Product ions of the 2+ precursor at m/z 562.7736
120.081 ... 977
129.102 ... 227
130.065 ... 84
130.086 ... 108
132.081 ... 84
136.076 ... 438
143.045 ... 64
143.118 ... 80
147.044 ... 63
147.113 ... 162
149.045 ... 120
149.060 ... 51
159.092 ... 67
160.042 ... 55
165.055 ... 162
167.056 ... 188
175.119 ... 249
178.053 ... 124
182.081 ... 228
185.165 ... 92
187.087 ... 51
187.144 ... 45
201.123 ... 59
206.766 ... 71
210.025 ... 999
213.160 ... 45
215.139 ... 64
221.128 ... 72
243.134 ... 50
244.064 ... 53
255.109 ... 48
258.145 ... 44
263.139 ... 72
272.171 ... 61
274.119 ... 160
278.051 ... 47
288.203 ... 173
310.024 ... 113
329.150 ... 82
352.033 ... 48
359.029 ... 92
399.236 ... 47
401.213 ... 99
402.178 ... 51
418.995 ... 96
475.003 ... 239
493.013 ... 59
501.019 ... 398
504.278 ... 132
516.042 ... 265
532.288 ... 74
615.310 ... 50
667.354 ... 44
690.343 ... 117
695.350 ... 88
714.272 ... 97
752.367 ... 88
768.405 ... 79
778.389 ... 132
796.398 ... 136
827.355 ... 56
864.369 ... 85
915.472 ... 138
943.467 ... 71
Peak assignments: y1 +Y 182.081 | y2 +F 329.150 | b4 532.288 | b5 +Y 695.350 | b6 +T 796.398 | b7 +F 943.467 | b2-NH3 255.109 | b3-NH3 402.178 | b6-H2O 778.389 | a5 667.354 | a6 768.405 | a7 915.472 | immonium F 120.081 | immonium Y 136.076
Ranked matches: {"DRFLYTFY": 0.75}

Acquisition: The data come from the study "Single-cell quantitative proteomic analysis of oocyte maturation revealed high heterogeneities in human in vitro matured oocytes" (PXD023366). The sample derives from Homo sapiens. Experimental condition: material: oocyte (single cell); time: metaphase II; treatment: in vivo maturation. Digest: trypsin. Which instrument and fragmentation? Q Exactive HF and HCD.